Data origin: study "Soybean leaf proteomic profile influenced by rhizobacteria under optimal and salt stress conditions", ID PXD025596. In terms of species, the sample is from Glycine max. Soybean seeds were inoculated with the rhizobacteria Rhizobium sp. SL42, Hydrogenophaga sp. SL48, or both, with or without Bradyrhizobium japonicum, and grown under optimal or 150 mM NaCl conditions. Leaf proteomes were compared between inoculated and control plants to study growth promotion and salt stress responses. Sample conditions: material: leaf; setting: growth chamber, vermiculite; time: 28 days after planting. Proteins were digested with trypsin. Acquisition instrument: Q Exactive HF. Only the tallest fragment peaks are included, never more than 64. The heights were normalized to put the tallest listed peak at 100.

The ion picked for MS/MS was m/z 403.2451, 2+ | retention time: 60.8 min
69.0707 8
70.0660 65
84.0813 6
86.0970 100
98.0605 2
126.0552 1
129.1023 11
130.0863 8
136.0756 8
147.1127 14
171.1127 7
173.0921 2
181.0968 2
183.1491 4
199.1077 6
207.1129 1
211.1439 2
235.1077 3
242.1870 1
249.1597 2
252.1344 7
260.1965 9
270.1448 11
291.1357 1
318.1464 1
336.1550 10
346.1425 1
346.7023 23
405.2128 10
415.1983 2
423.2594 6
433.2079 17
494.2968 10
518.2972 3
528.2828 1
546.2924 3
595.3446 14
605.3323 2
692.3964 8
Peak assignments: 147.11 [y1]; 260.20 [y2]; 423.26 [y3]; 494.30 [y4]; 595.34 [y5]; 692.40 [y6]; 346.70 [y6^2]; 211.14 [b2]; 546.29 [b5]; 129.10 [y1-18]; 130.09 [y1-17]; 242.19 [y2-18]; 528.28 [b5-18]; 183.15 [a2]; 518.30 [a5]; 171.11 [internal PT-28]; 173.09 [internal TA]; 181.10 [internal PT-18]; 199.11 [internal PT]; 207.11 [internal AY-28]; 235.11 [internal AY]; 252.13 [internal PTA-18]; 270.14 [internal PTA]; 318.15 [internal TAY-18]; 336.16 [internal TAY]; 433.21 [internal PTAY]; 70.07 [imm. P]; 84.08 [imm. K-17]; 86.10 [imm. L/I]; 136.08 [imm. Y]
Putative IDs:
1. IPTAYIK | high
Measured neutral mass: 804.476 Da; Stretches of unproven order: none